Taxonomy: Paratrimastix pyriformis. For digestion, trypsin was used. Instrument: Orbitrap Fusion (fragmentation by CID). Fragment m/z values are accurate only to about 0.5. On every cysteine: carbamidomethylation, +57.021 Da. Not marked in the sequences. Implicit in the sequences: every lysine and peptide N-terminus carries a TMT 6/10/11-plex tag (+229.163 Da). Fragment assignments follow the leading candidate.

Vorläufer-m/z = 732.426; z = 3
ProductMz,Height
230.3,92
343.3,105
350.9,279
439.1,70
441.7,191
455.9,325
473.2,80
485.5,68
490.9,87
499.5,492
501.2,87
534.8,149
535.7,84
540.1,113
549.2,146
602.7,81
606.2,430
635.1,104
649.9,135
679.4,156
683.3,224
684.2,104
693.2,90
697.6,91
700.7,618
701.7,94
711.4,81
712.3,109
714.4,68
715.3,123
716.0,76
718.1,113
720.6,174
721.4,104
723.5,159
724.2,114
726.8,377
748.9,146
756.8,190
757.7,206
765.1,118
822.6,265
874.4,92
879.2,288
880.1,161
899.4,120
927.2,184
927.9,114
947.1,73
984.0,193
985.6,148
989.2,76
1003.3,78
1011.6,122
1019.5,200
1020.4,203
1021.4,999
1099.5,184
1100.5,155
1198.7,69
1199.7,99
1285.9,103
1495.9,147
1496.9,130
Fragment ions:
343.3  b1
350.9  b2^2
439.1  y3
455.9  b4^2
499.5  b5^2
549.2  b6^2
606.2  b7^2
649.9  b8^2
683.3  y5
684.2  y5 M+1
693.2  b9^2
700.7  b2
701.7  b2 M+1
726.8  precursor-H2O^3
822.6  b11^2
879.2  b12^2
927.2  y14^2
985.6  y8
1011.6  b14^2
1099.5  y9
1100.5  y9 M+1
1198.7  y10
1495.9  y13
1496.9  y13 M+1
Candidate sequences: {"IKPISVNSSQMIYTR": "secure, 99%"}
Modified residues: only the fixed ones
Elemental formula: C92[13C]8H169N23[15N]2O27S
Calculated monoisotopic mass: 2194.2550 Da
Explained intensity: 48%
Backbone bonds with an ion: 12 of 14
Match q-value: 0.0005
Protein match: 40S ribosomal protein S25 (PAPYR_1812, A0ABQ8UUD8)
Protein positions: 84-98
Precursor neutral mass: 2194.256 Da